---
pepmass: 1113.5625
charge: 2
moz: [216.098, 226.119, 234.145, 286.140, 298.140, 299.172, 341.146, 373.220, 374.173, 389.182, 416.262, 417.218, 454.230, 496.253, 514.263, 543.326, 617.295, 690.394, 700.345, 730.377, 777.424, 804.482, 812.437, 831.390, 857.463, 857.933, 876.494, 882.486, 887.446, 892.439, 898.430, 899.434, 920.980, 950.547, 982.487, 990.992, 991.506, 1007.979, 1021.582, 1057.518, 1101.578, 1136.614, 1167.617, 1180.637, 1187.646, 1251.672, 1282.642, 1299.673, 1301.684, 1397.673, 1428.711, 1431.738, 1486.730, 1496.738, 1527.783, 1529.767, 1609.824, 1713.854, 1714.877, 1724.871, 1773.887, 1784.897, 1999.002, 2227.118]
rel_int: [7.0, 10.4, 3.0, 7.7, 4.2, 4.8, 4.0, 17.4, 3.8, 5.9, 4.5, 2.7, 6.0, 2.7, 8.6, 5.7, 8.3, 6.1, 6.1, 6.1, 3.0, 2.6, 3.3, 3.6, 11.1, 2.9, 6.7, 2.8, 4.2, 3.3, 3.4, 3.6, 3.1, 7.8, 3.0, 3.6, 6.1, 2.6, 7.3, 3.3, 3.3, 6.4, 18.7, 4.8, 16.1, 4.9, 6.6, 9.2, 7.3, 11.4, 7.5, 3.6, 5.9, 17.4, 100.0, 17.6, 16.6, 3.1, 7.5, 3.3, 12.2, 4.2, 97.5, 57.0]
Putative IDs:
- LDPQYLVDDLRPEFAGYSK (90%)
Modifications: none
Error: +4.5 ppm
Share of listed intensity explained: 16%
Backbone bonds with an ion: 8 of 18
Protein match: Small ribosomal subunit protein RACK1 (ASC1, P38011)
Position in protein: 265-283
Precursor neutral mass: 2225.110 Da
Termini: one end was not made by the enzyme
Order not shown by the fragments: L1-Q4, L10-R11, P12-Y17, S18-K19
Peak annotations:
| m/z | ion |
|---|---|
| 234.15 | y2 |
| 454.23 | b4 |
| 617.30 | b5 |
| 730.38 | b6 |
| 898.43 | y8 |
| 899.43 | y8 iso1 |
| 990.99 | y17-NH3++ |
| 1167.62 | y10 |
| 1282.64 | y11 |
| 1397.67 | y12 |
| 1496.74 | y13 |
| 1609.82 | y14 |

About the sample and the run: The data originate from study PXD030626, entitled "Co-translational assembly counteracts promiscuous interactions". Organism of origin: Saccharomyces cerevisiae. Recorded for this sample: material: affinity pull-down eluate. The digest was prepared with trypsin. Tandem mass spectra were obtained on Orbitrap Fusion Lumos. The peak lists were processed by MaxQuant, which moves fragments of known charge to their 1+ m/z.